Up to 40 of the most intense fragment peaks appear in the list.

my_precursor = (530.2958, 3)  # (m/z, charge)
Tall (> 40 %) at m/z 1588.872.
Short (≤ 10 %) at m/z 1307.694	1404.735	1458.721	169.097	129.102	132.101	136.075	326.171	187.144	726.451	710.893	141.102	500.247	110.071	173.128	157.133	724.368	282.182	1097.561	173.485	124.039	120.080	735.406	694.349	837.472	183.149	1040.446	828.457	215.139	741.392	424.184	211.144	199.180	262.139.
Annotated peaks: y2 +KD (262.139); y4 +TH (500.247); y6 +QI (741.392); y9 +DQL (1097.561); y11 +PL (1307.694); y12^2 +L (710.893); b2 +PA (169.097); b3 +L (282.182); b7 (735.406); y6-NH3 (724.368); a2 (141.102); prec (1588.872); imm H (110.071)
Call: PALPLDQLQITHKD
Confidence: 99%
Could also be: nothing close
Modifications: none
Chemical formula: C71H117N19O22
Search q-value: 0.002
Protein: Activating signal cointegrator 1 complex subunit 2 (ASCC2, Q9H1I8)
Location: 2-15
Taxon: Homo sapiens
Residues the ladder does not order: P1-A2, P4-L5, D6-Q7, Q9-I10, T11-H12, K13-D14

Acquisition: Derived from Homo sapiens. Experimental condition: run type: fraction series; strain: SK-N-MC expressing HLA-A*02:01; material: cells; health: Ewing sarcoma; treatment: untreated; extract: HLA class I peptides (bb7.2 immunoprecipitation); fraction: 2. The analysis was done without digesting the sample with a protease. What were the spectra measured on? Orbitrap Fusion.